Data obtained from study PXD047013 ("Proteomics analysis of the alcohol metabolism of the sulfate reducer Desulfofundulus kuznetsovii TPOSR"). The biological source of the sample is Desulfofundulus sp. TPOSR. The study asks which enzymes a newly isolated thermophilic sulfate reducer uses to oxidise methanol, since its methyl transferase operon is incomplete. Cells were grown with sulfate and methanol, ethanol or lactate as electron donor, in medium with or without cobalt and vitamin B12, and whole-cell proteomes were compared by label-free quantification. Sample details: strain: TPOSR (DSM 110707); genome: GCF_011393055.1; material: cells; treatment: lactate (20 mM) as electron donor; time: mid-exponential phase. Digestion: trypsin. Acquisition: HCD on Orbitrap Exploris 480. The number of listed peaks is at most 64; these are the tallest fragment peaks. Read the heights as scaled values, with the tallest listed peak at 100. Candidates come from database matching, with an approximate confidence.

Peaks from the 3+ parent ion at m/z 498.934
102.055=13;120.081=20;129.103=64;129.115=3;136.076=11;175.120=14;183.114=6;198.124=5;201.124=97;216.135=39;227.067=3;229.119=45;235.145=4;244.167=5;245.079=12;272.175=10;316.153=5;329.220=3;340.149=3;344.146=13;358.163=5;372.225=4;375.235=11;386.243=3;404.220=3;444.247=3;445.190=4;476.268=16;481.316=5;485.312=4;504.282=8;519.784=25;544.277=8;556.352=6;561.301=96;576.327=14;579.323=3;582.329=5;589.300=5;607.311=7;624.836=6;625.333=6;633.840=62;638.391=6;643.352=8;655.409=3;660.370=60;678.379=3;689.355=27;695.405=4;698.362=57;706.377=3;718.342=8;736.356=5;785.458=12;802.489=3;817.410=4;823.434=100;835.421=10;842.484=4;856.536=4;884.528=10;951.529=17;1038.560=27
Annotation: immonium E at 102.055; immonium R at 129.115; immonium Y at 136.076; y1+ at 175.120; SK-H2O internal at 198.124; a2+ at 201.124; SK internal at 216.135; ED-H2O internal at 227.067; b2+ at 229.119; ED internal at 245.079; a3+ at 316.153; LSK internal at 329.220; EDL-H2O internal at 340.149; b3+ at 344.146; EDL internal at 358.163; y3+ at 375.235; DLSK internal at 444.247; y8++ at 476.268; y4+ at 504.282; y9++ at 519.784; y5-NH3+ at 544.277; y5+ at 561.301; y10++ at 576.327; y11-H2O++ at 624.836; y11-NH3++ at 625.333; y11++ at 633.840; y6+ at 660.370; y12-H2O++ at 689.355; y12++ at 698.362; b7-H2O+ at 817.410; y7+ at 823.434; b7+ at 835.421; y8+ at 951.529; y9+ at 1038.560
Rank 1: VEDLSKYVGETVR (confidence 0.99)
PTMs: none; Molecular formula: C65H107N17O23; Matched intensity: 78%; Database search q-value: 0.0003; From protein: 4-hydroxy-3-methylbut-2-enyl diphosphate reductase (ispH, A0A1M6HHQ0); Observed mass: 1493.780 Da; Termini: one end was not made by the enzyme; Stretches of unproven order: T11-V12